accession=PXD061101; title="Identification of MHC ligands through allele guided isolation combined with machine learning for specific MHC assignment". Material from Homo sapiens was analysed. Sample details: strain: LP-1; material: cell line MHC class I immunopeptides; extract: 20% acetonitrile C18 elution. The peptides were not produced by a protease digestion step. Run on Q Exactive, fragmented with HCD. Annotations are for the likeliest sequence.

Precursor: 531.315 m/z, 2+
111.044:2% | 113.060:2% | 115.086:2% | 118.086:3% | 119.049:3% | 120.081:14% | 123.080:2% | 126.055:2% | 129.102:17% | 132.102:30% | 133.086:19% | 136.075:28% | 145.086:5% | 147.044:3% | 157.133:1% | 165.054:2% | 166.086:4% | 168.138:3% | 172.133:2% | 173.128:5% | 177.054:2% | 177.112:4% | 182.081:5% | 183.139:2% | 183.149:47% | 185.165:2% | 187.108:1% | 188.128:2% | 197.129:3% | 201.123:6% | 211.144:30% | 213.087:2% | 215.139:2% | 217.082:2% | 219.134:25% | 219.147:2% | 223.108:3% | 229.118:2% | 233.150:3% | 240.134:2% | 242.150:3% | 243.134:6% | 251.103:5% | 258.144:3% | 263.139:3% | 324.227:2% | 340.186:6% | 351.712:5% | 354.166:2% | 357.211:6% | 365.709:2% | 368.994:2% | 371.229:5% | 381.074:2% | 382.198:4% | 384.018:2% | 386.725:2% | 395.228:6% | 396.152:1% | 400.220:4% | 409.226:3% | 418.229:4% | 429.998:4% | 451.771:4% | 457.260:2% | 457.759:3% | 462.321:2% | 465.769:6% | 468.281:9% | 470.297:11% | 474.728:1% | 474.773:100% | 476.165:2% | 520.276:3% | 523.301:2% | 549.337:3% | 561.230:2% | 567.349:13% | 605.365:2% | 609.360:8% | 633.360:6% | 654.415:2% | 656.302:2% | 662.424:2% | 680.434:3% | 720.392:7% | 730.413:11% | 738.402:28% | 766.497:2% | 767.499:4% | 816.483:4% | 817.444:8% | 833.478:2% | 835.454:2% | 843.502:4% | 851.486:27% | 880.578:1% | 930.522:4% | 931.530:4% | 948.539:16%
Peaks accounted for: 132.102 = y1 | 219.134 = y2 | 382.198 = y3 | 609.360 = y5 | 738.402 = y6 | 851.486 = y7 | 948.539 = y8 | 474.773 = y8 2+ | 211.144 = b2 | 324.227 = b3 | 680.434 = b6 | 843.502 = b7 | 930.522 = b8 | 465.769 = b8 2+ | 201.123 = y2-H2O | 720.392 = y6-H2O | 833.478 = y7-H2O | 662.424 = b6-H2O | 457.260 = b8-NH3 2+ | 183.149 = a2 | 215.139 = int LE-CO | 223.108 = int YS-CO | 240.134 = int EK-H2O | 243.134 = int LE | 251.103 = int YS | 258.144 = int EK | 263.139 = int VY | 340.186 = int PLE | 357.211 = int EKV | 371.229 = int LEK | 468.281 = int PLEK | 470.297 = int LEKV | 520.276 = int EKVY | 567.349 = int PLEKV | 730.413 = int PLEKVY | 136.075 = imm(Y)
Leading candidate: LPLEKVYSL (confidence 0.99)
Formula: C51H84N10O14
Measured neutral mass: 1060.615 Da
Order not shown by the fragments: K5-V6